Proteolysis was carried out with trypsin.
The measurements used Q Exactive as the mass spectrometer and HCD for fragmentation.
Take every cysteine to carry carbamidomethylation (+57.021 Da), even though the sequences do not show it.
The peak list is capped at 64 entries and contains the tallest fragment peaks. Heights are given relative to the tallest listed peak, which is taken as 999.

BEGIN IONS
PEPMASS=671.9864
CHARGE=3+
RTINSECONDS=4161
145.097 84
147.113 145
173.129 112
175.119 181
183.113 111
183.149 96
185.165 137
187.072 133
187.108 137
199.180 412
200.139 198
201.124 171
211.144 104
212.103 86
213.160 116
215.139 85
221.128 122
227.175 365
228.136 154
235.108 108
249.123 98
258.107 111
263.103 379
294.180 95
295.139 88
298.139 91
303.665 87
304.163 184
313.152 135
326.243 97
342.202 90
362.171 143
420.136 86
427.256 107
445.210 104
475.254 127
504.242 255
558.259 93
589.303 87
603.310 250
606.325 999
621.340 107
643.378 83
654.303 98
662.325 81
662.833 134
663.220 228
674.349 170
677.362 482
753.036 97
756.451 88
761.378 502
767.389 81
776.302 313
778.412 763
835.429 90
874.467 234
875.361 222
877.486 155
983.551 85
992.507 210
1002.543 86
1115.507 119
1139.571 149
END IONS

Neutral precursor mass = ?
First m/z − 1.00728, then × 3: 2012.937 Da.

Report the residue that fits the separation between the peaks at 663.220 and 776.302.
Measured gap 113.082 versus residue mass 113.084: a match to leucine or isoleucine (L/I).

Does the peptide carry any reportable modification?
No, none.

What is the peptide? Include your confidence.
GADCCVLVFDVTAPNTFK
Confidence in the match: very strong, 99%

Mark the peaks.
147.113 y1; 294.180 y2; 606.325 y5; 303.665 y5++; 677.362 y6; 778.412 y7; 877.486 y8; 992.507 y9; 1139.571 y10; 663.220 b6; 776.302 b7; 875.361 b8; 589.303 y5-NH3; 761.378 y7-NH3; 295.139 PNT-H2O internal; 313.152 PNT internal; 362.171 VFD internal; 420.136 CCV internal; 475.254 LVFD internal
Looks chimeric with: ILVIEDHYPEGGMGEAVLSAVAEER (4+), giving 175.119 y1; 227.175 b2; 304.163 y2; 326.243 b3; 504.242 y4; 603.310 y5; 674.349 y6; 874.467 y8